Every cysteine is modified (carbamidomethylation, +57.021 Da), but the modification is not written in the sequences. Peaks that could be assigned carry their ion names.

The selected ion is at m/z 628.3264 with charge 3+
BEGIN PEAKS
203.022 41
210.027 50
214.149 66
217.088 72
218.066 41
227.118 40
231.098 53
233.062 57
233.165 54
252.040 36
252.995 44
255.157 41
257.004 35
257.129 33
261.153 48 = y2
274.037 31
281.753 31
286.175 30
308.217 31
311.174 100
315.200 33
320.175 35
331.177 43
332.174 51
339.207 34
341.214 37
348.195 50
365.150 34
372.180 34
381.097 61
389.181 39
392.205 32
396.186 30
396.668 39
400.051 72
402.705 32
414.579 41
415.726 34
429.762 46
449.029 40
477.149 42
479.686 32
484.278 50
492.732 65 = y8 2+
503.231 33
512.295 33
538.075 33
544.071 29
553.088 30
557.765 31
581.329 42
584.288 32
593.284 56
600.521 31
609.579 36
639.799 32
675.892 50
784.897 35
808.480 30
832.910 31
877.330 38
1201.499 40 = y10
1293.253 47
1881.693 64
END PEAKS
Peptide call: VGVISLICGYGLQMMNK
Match probability: 60%
Runners-up: none close

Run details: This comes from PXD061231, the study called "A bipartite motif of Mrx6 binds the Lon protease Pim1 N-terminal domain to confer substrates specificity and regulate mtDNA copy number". The biological material was derived from Saccharomyces cerevisiae. The sample: material: mitochondria. Digestion protease: trypsin. Source instrument: impact II. These are deconvoluted peaks, so an ion of higher charge, the precursor included, can appear at its 1+ m/z.